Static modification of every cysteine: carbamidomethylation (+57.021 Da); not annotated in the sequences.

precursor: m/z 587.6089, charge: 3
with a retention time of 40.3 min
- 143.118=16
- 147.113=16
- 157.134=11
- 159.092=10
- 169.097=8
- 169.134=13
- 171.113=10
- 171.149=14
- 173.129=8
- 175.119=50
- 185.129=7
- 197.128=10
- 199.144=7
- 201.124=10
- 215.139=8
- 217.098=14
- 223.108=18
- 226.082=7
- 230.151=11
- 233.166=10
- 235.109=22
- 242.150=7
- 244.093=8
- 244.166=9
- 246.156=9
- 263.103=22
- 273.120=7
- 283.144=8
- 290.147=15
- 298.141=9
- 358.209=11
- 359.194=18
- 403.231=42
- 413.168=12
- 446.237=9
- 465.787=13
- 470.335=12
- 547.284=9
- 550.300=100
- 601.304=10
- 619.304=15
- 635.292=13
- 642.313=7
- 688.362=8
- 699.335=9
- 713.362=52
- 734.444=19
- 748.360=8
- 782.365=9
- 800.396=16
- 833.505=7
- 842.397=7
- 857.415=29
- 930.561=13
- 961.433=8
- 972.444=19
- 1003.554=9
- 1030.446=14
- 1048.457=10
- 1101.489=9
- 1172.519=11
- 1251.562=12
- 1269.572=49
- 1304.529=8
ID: FDTKPGEDGTYFIDR - 99%
Modifications: none | Error: -0.3 ppm | Bonds covered: 9 of 14 | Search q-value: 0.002 | Measured neutral mass: 1759.805 Da | Stretches of unproven order: F1-D2, G6-T10
Fragment assignments:
- 143.118=16 ?
- 147.113=16 ?
- 157.134=11 ?
- 159.092=10 ?
- 169.097=8 ?
- 169.134=13 ?
- 171.113=10 ?
- 171.149=14 ?
- 173.129=8 ?
- 175.119=50 y1
- 185.129=7 ?
- 197.128=10 ?
- 199.144=7 ?
- 201.124=10 ?
- 215.139=8 ?
- 217.098=14 ?
- 223.108=18 ?
- 226.082=7 ?
- 230.151=11 internal TK
- 233.166=10 ?
- 235.109=22 a2
- 242.150=7 ?
- 244.093=8 ?
- 244.166=9 ?
- 246.156=9 ?
- 263.103=22 b2
- 273.120=7 y2-NH3
- 283.144=8 ?
- 290.147=15 y2
- 298.141=9 ?
- 358.209=11 ?
- 359.194=18 ?
- 403.231=42 y3
- 413.168=12 ?
- 446.237=9 ?
- 465.787=13 ?
- 470.335=12 ?
- 547.284=9 ?
- 550.300=100 y4
- 601.304=10 ?
- 619.304=15 ?
- 635.292=13 y11^2
- 642.313=7 ?
- 688.362=8 ?
- 699.335=9 y12^2
- 713.362=52 y5
- 734.444=19 ?
- 748.360=8 ?
- 782.365=9 ?
- 800.396=16 ?
- 833.505=7 ?
- 842.397=7 ?
- 857.415=29 ?
- 930.561=13 ?
- 961.433=8 ?
- 972.444=19 ?
- 1003.554=9 ?
- 1030.446=14 b10-H2O
- 1048.457=10 b10
- 1101.489=9 ?
- 1172.519=11 y10
- 1251.562=12 y11-H2O
- 1269.572=49 y11
- 1304.529=8 ?

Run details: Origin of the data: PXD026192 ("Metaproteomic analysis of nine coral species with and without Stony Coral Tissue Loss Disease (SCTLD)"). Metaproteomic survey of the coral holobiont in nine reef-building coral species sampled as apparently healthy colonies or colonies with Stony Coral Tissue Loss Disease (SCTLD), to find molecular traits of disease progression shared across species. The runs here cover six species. Conditions of this sample: organism: Meandrina meandrites; material: coral nubbin (tissue with skeleton). Enzymatic digestion was performed using trypsin. Instrument = Orbitrap Fusion Lumos.